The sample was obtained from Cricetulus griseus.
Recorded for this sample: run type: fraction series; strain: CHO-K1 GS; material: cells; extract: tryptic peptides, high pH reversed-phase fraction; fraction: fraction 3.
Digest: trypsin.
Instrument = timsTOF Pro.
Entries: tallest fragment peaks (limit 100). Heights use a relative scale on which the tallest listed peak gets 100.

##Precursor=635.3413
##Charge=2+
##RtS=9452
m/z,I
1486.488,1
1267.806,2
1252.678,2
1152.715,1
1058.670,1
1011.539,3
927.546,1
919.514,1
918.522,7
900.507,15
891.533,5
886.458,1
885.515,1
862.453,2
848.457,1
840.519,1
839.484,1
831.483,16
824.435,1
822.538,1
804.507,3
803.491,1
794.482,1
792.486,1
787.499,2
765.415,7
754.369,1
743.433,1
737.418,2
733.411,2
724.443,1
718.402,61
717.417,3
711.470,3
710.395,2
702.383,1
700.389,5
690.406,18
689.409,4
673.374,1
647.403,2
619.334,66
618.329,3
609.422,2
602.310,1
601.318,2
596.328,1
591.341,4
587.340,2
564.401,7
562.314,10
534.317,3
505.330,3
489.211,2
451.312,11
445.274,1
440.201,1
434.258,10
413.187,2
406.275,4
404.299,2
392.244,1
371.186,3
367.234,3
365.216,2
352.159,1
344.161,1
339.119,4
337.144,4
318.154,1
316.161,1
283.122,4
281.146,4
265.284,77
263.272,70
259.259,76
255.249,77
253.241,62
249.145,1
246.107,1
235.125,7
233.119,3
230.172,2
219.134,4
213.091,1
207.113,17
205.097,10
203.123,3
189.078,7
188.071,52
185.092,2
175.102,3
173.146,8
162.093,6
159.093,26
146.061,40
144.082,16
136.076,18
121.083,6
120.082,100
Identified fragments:
| m/z | ion |
|---|---|
| 205.097 | y1 |
| 352.159 | y2 |
| 434.258 | b1 |
| 562.314 | b2 |
| 619.334 | b3 |
| 718.402 | b4 |
| 831.483 | b5 |
| 918.522 | b6 |
| 601.318 | b3-H2O |
| 602.310 | b3-NH3 |
| 700.389 | b4-H2O |
| 900.507 | b6-H2O |
| 534.317 | a2 |
| 591.341 | a3 |
| 690.406 | a4 |
| 803.491 | a5 |
| 120.082 | immonium F |
| 159.093 | immonium W |
Best candidate: (+304.21)-EQGVLSFW
Match probability: 0.99
Mods: a TMTpro tag on the N-terminus; Explained intensity: 34%; Backbone bonds with an ion: 7 of 7; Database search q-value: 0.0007; Specificity: one end was not made by the enzyme